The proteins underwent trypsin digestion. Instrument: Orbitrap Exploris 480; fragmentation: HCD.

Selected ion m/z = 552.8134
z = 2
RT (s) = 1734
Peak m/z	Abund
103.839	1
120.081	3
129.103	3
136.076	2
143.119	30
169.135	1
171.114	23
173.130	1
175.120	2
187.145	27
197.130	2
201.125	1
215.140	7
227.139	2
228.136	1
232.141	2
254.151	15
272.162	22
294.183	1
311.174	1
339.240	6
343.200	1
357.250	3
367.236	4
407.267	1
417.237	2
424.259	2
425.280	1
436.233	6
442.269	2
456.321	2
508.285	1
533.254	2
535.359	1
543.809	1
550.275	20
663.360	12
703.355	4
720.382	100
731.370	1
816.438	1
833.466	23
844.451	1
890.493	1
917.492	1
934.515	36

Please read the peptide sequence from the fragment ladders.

In neutral form, the 2+ precursor at m/z 552.8134 has a mass of 1103.612 Da.

Take water plus a proton (19.018) as the start and read the y series from the C-terminus:
y1 175.120: +156.102 = R
y2 232.141: +57.021 = G
y4 436.233: +204.092 = possibly F + G
y5 550.275: +114.042 = N
y6 663.360: +113.085 = L/I
y7 720.382: +57.022 = G
y8 833.466: +113.084 = L/I
y9 934.515: +101.049 = T
Going from the last y ion to the whole peptide (MH+): 170.10 = possibly A + V, or G + L/I

b series, N-terminal end first, starting from the mass of a proton (1.007):
b2 171.114: +170.107 = possibly A + V, or G + L/I
b3 272.162: +101.048 = T
b5 442.269: +170.107 = possibly A + V, or G + L/I

The steps fix <170.107>TLGLN<204.092>GR, where a mass stands for residues that they leave open. I and L are not distinguished.

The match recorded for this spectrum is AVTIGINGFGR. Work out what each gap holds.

AV accounts for the 170.107 gap (calc. 170.106).
GF accounts for the 204.092 gap (calc. 204.090).
Whole peptide: calculated 1103.609 Da, measured 1103.612.

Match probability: 0.99
Peaks accounted for: 120.081: imm(F), 143.119: a2, 171.114: b2, 173.130: int(VT-CO), 175.120: y1, 187.145: int(TI-CO), 197.130: int(TI-H2O), 201.125: int(VT), 215.140: int(TI), 228.136: int(IN), 232.141: y2, 254.151: b3-H2O, 272.162: b3, 367.236: b4-H2O, 417.237: y8²⁺, 424.259: b5-H2O, 436.233: y4, 442.269: b5, 508.285: y10-H2O²⁺, 533.254: y5-NH3, 543.809: p-H2O²⁺, 550.275: y5, 663.360: y6, 703.355: y7-NH3, 720.382: y7, 816.438: y8-NH3, 833.466: y8, 917.492: y9-NH3, 934.515: y9